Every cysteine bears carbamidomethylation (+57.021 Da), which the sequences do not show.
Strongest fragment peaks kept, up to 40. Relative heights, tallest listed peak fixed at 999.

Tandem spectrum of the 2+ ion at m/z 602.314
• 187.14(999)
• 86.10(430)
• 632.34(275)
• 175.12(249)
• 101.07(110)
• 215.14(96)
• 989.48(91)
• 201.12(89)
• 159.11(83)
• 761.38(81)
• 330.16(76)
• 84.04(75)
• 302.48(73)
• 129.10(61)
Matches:
1) TLDLETGLADR | 0.99
PTMs: none
Neutral mass: 1202.613 Da
Order not shown by the fragments: T1-L2, T6-D10
Annotation:
• 187.14(999) "a2"
• 86.10(430) "Imm-L/I"
• 632.34(275) "y6"
• 175.12(249) "y1"
• 101.07(110) "?"
• 215.14(96) "b2"
• 989.48(91) "y9"
• 201.12(89) "?"
• 159.11(83) "?"
• 761.38(81) "y7"
• 330.16(76) "b3"
• 84.04(75) "Imm-E-H2O"
• 302.48(73) "?"
• 129.10(61) "?"

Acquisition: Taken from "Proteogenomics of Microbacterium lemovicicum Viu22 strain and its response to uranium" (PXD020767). Species sampled: Microbacterium sp. LEw-1055. Sample conditions: strain: Viu22. Cleaved with trypsin. The instrument was Q Exactive HF.